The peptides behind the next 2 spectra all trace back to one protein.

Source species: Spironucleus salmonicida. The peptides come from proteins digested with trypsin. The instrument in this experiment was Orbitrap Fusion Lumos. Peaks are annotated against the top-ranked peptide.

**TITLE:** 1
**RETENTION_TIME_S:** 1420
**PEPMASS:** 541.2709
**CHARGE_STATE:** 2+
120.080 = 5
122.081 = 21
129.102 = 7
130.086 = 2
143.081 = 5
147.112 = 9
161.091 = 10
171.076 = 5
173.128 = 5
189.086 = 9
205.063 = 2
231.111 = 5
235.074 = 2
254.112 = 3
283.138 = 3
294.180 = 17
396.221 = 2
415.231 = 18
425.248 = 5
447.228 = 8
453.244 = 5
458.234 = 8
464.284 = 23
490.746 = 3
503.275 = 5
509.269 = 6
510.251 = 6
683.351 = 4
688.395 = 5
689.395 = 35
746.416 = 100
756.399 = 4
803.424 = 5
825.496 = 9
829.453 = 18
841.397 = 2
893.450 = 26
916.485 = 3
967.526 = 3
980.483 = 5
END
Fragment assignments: y1 at 147.112, y2 at 294.180, y4 at 464.284, y6 at 689.395, y7 at 746.416, y8 at 893.450, y8++ at 447.228, y9 at 980.483, y9++ at 490.746, b2 at 189.086, y1-H2O at 129.102, y1-NH3 at 130.086, y8-CH4SO at 829.453, y8-CH4SO++ at 415.231, y9-CH4SO at 916.485, b2-H2O at 171.076, a2 at 161.091, parent-CH4SO++ at 509.269, int M(+15.99)G at 205.063, int SM(+15.99) at 235.074, int GPQ at 283.138, int PQGL at 396.221, immonium F at 120.080
Candidate sequences:
1. TSM(+15.99)GPQGLFK (0.99)

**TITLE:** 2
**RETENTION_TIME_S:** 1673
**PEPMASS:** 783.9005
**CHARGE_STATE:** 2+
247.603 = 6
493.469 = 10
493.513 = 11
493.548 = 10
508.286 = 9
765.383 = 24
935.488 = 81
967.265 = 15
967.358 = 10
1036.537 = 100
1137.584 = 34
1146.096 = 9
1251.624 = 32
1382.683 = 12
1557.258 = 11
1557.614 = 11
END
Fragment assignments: y4 at 508.286, y6 at 765.383, y8 at 935.488, y9 at 1036.537, y10 at 1137.584, y11 at 1251.624
Candidate sequences:
1. IAMNTTGLEQYGIR (0.99)

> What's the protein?
CCT-theta (SS50377_13452, V6M0I9).

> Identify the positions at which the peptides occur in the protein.
TSMGPQGLFK (42-51), IAMNTTGLEQYGIR (421-434).

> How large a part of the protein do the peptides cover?
24 of its 537 residues (4%).